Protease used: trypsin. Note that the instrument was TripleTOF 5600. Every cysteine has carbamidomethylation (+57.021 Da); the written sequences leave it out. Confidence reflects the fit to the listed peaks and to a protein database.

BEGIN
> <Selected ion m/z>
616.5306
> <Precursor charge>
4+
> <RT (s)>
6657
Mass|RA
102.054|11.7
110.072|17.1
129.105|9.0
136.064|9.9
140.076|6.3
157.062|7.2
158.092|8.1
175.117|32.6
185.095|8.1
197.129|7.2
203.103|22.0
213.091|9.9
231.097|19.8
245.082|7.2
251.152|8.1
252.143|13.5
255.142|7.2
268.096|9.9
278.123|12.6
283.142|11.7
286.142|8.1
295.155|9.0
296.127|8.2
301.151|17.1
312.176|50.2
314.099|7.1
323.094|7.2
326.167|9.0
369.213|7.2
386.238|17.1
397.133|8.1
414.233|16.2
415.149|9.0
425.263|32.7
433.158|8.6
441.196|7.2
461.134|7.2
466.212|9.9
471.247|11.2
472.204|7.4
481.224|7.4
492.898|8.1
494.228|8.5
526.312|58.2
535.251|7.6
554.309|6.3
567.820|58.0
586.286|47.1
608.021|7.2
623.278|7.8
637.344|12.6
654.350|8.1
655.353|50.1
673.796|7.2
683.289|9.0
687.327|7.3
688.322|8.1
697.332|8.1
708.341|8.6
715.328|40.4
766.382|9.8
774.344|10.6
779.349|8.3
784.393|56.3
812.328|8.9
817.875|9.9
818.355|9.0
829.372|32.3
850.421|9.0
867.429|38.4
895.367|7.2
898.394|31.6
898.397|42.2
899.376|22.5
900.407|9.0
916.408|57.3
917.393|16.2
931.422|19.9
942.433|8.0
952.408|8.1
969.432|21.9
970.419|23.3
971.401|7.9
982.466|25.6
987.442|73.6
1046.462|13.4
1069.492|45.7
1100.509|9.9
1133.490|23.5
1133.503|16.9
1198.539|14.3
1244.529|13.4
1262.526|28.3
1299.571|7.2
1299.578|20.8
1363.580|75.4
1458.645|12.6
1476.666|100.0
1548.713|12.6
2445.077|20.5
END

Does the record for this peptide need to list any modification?
Yes. Mods: oxidation on M16.

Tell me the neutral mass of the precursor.
From (m/z − 1.00728) × 4 we get 2462.093 Da.

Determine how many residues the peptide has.
The peptide is 22 residues long.

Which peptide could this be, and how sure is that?
KGDIGDENSALTESDM[Oxidation]EETLHR, probability 0.99

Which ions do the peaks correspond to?
1476.666 -> y12, 1363.580 -> y11, 987.442 -> b10, 526.312 -> y4, 916.408 -> b9, 784.393 -> y6, 312.176 -> y2, 655.353 -> y5, 586.286 -> b6, 1069.492 -> y9-CH4SO, 715.328 -> b7, 867.429 -> y7-CH4SO, 425.263 -> y3, 175.117 -> y1, 829.372 -> b8, 898.394 -> b9-H2O, 1262.526 -> y10, 982.466 -> y8-CH4SO, 1133.490 -> y9, 970.419 -> b10-NH3, 899.376 -> b9-NH3, 203.103 -> internal TE-CO, 969.432 -> b10-H2O, 1299.578 -> y11-CH4SO, 931.422 -> y7, 231.097 -> internal TE, 386.238 -> a4, 110.072 -> immonium H, 301.151 -> b3, 414.233 -> b4, 1198.539 -> y10-CH4SO, 1046.462 -> y8, 1244.529 -> y10-H2O, 1458.645 -> y12-H2O, 637.344 -> y5-H2O, 102.054 -> immonium E, 283.142 -> b3-H2O, 471.247 -> b5, 774.344 -> y13^2, 1100.509 -> b11, 466.212 -> y7^2, 817.875 -> y14^2, 766.382 -> y6-H2O, 295.155 -> y2-NH3, 812.328 -> b8-NH3, 433.158 -> internal TESD, 494.228 -> b10^2, 158.092 -> y1-NH3, 251.152 -> internal LH, 286.142 -> internal GDI, 492.898 -> y12^3, 687.327 -> a7, 255.142 -> y4-NH3^2

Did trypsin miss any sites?
1 missed, following K1.

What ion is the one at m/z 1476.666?
For m/z 1476.666, the assignment is y12: the last 12 residues (LTESDMEETLHR), charge 1+.

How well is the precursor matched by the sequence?
We calculate m/z 616.5290, so the error is +2.7 ppm.